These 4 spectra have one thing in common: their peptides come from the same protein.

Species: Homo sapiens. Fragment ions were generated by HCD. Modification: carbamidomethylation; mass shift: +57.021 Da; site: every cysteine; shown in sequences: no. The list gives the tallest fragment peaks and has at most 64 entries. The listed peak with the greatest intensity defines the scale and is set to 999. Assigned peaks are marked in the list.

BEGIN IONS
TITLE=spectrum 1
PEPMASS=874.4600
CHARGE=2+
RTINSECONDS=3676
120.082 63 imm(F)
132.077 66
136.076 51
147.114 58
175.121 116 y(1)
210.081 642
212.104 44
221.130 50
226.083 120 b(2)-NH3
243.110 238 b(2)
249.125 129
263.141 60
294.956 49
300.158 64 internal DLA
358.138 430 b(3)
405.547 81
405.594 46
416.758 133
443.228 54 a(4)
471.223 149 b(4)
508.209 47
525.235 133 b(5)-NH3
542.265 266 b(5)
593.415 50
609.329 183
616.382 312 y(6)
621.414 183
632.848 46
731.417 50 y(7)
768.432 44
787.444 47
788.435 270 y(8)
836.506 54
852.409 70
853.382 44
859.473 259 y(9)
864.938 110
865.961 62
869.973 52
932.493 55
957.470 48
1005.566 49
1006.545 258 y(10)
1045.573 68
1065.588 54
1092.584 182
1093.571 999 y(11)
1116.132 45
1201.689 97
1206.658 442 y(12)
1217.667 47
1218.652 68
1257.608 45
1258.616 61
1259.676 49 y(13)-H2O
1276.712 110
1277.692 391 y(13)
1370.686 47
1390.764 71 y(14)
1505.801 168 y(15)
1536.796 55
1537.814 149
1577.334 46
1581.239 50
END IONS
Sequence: NQDLAISFAGN[Deamidated]GLSALR (secure)

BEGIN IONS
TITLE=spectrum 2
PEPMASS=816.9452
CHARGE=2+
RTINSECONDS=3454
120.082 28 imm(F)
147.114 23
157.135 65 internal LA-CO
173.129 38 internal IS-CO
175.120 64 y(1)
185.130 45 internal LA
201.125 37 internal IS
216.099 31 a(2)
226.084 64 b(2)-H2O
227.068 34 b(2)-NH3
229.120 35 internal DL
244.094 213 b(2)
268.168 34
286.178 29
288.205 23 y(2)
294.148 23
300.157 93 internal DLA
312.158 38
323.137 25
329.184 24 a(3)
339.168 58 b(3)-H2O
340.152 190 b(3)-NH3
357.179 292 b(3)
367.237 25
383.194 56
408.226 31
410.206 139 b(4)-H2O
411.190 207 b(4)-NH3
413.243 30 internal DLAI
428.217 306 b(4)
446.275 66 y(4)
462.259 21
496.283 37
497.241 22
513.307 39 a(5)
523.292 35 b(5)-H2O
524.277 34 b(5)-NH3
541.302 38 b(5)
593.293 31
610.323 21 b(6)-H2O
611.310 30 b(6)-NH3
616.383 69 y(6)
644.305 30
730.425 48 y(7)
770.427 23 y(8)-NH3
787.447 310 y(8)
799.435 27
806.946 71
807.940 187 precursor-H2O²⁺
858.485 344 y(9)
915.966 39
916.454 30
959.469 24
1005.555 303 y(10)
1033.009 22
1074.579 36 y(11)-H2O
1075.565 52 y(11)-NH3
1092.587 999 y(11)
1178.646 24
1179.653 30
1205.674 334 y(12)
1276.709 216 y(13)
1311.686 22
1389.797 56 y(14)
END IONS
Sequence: QDLAISFAGNGLSALR (secure)

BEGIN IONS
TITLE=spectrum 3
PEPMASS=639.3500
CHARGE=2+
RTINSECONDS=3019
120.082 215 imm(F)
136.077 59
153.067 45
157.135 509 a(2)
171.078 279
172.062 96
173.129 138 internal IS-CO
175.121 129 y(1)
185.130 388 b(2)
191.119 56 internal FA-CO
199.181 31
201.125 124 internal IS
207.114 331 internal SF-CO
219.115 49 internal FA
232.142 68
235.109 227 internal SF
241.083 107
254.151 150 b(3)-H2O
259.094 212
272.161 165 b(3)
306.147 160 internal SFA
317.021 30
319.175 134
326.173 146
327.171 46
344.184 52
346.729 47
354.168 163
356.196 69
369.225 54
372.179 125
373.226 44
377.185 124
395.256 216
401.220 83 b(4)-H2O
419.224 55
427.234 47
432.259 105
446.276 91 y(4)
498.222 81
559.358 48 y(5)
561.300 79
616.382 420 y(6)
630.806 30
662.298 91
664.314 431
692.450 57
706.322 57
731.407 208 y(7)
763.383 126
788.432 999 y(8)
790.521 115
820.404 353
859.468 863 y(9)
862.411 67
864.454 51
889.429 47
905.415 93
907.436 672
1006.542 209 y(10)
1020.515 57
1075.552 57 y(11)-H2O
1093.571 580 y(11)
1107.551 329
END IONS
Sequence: AISFAGN[Deamidated]GLSALR (secure)

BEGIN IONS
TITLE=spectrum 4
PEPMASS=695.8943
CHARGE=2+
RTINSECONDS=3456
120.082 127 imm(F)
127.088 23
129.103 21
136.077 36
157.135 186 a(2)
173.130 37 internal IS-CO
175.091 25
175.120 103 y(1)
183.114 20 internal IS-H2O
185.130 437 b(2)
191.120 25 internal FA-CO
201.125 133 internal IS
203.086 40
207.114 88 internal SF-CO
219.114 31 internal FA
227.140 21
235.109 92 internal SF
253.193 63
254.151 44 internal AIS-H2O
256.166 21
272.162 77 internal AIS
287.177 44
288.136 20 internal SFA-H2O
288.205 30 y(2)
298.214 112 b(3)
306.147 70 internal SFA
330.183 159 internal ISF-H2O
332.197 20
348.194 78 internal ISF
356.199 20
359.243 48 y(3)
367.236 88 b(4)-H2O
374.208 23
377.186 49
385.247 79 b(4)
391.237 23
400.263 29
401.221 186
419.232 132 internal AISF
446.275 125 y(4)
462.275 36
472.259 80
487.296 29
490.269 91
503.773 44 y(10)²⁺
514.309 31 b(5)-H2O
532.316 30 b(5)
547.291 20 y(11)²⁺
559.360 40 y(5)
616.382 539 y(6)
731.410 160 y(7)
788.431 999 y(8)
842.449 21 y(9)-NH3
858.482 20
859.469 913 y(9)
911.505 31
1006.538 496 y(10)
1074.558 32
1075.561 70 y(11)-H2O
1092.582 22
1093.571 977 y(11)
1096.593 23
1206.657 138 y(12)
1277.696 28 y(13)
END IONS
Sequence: LAISFAGN[Deamidated]GLSALR (secure)

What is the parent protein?
Defensin alpha 5 (DEFA5, Q01523).

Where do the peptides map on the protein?
NQDLAISFAGNGLSALR (39-55), QDLAISFAGNGLSALR (40-55), LAISFAGNGLSALR (42-55), AISFAGNGLSALR (43-55).

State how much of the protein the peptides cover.
18% of the sequence (17 out of 94 residues).